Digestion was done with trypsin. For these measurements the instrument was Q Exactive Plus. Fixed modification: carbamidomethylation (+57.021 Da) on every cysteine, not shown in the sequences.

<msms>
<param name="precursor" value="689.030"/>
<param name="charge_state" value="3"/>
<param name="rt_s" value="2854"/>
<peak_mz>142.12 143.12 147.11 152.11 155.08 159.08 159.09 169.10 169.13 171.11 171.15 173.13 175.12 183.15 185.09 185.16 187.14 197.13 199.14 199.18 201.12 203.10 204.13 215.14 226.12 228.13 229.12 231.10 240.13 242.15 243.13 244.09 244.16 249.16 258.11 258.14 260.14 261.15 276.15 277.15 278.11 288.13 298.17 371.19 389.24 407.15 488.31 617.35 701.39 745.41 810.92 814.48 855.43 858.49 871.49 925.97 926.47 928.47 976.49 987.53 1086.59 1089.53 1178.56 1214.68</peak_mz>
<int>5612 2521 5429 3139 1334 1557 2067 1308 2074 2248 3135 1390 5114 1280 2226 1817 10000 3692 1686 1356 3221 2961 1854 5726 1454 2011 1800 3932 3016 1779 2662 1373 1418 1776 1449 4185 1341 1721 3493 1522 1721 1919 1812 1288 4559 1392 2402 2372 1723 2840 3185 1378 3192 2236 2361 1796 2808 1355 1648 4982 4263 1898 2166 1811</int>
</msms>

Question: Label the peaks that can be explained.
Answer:
* 147.11 = y1
* 276.15 = y2
* 389.24 = y3
* 488.31 = y4
* 617.35 = y5
* 745.41 = y6
* 858.49 = y7
* 987.53 = y8
* 1086.59 = y9
* 1214.68 = y10
* 810.92 = y13^2+
* 925.97 = y15^2+
* 976.49 = y16^2+
* 215.14 = b2
* 258.14 = y2-H2O
* 197.13 = b2-H2O
* 298.17 = b3-H2O
* 187.14 = a2
* 185.09 = internal TT-H2O
* 201.12 = internal VE-CO
* 203.10 = internal TT
* 229.12 = internal VE
* 231.10 = internal TE
* 242.15 = internal LQ
* 243.13 = internal EL
* 244.09 = internal NE
* 258.11 = internal QE
* 278.11 = internal YN
* 371.19 = internal ELQ
* 407.15 = internal EYN
* 926.47 = y15^2+ M+1

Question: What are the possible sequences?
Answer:
1) LTTEYNEKVELQEVLEK - confident, 99%

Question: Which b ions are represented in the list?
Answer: b2.

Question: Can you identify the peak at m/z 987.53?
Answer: m/z: 987.53 | Ion: y8 | Description: the last 8 residues (ELQEVLEK), charge 1+